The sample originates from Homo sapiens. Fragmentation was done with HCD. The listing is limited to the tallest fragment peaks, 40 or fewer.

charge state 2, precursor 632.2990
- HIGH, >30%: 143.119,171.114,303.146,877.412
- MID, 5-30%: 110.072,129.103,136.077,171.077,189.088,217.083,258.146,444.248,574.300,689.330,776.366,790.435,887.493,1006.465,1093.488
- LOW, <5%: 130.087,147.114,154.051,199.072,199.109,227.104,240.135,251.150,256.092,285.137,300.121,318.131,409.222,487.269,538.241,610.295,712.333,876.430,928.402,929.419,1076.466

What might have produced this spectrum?
GISETSN(deam)SALHF
Confidence: 99%

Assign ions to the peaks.
110.072 Imm-H | 143.119 a2 | 171.077 int TS-H2O | 171.114 b2 | 189.088 int TS | 199.072 int SE-H2O | 217.083 int SE | 240.135 b3-H2O | 251.150 int LH | 258.146 b3 | 285.137 y2-H2O | 300.121 int SET-H2O | 303.146 y2 | 318.131 int SET | 409.222 int SALH | 487.269 y4 | 538.241 y10-H2O++ | 574.300 y5 | 689.330 y6 | 776.366 y7 | 877.412 y8 | 1006.465 y9 | 1076.466 y10-NH3 | 1093.488 y10

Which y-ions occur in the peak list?
y2, y4, y5, y6, y7, y8, y9 and y10.

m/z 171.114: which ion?
Ion: b2. m/z: 171.114. Corresponds to the first 2 residues (GI), charge 1+.